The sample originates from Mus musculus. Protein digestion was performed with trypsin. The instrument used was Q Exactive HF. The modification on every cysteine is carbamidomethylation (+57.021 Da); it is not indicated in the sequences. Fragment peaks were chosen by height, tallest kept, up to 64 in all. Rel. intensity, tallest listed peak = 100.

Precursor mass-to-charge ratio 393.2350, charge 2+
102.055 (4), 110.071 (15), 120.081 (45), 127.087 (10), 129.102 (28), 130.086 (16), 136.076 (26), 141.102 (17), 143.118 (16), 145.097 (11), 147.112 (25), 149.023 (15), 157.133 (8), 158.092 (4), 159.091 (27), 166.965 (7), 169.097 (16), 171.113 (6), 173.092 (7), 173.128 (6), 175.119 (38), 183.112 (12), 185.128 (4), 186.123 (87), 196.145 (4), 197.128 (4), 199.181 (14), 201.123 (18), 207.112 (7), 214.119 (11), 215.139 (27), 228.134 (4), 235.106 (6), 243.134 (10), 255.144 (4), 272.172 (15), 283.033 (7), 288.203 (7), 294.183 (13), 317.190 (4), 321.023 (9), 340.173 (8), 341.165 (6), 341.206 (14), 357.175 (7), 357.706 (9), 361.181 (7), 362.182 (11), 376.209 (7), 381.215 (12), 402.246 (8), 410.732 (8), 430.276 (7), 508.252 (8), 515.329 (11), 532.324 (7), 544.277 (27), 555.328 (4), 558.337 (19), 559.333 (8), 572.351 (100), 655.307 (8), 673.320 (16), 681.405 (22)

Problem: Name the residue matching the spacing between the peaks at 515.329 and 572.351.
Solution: Between the peaks lies a gap of 57.022, matching glycine (G), for which the residue mass is 57.021.

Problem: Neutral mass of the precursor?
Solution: Computed: 784.455 Da. Method: (m/z − 1.00728) × 2.

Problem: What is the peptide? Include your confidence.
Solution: NVGLNLR
Confidence: confident, 98%
Competing matches: none in contention

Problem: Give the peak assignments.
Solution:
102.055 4 unknown
110.071 15 unknown
120.081 45 unknown
127.087 10 unknown
129.102 28 unknown
130.086 16 unknown
136.076 26 unknown
141.102 17 unknown
143.118 16 unknown
145.097 11 unknown
147.112 25 unknown
149.023 15 unknown
157.133 8 unknown
158.092 4 y1-NH3
159.091 27 unknown
166.965 7 unknown
169.097 16 unknown
171.113 6 unknown
173.092 7 unknown
173.128 6 unknown
175.119 38 y1
183.112 12 unknown
185.128 4 unknown
186.123 87 a2
196.145 4 unknown
197.128 4 unknown
199.181 14 unknown
201.123 18 unknown
207.112 7 unknown
214.119 11 b2
215.139 27 unknown
228.134 4 unknown
235.106 6 unknown
243.134 10 unknown
255.144 4 unknown
272.172 15 unknown
283.033 7 unknown
288.203 7 y2
294.183 13 unknown
317.190 4 unknown
321.023 9 unknown
340.173 8 unknown
341.165 6 unknown
341.206 14 unknown
357.175 7 unknown
357.706 9 unknown
361.181 7 unknown
362.182 11 unknown
376.209 7 unknown
381.215 12 unknown
402.246 8 y3
410.732 8 unknown
430.276 7 unknown
508.252 8 unknown
515.329 11 y4
532.324 7 unknown
544.277 27 unknown
555.328 4 y5-NH3
558.337 19 unknown
559.333 8 unknown
572.351 100 y5
655.307 8 unknown
673.320 16 unknown
681.405 22 unknown

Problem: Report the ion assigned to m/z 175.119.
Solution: Peak at m/z 175.119, assigned y1: the last residue (R), charge 1+.

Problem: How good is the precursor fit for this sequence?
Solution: Error -0.1 ppm vs. calculated m/z 393.2350.